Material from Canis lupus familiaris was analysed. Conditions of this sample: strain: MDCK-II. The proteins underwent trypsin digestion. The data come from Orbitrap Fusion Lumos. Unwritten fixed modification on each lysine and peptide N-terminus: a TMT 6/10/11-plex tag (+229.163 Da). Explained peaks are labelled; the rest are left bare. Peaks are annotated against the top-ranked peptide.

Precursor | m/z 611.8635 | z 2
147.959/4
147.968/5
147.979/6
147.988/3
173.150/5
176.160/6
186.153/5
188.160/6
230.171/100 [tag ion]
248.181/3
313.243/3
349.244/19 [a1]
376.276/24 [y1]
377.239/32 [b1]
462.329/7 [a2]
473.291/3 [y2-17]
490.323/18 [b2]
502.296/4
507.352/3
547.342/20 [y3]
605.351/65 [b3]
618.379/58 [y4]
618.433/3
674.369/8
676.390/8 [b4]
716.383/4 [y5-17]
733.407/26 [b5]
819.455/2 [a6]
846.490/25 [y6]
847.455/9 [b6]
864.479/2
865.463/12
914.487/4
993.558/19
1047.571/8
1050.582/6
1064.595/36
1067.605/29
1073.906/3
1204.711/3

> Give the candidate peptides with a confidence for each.
FLDAGNK (prob. 0.99)

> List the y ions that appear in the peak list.
y1, y3, y4 and y6.

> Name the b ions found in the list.
b1, b2, b3, b4, b5 and b6.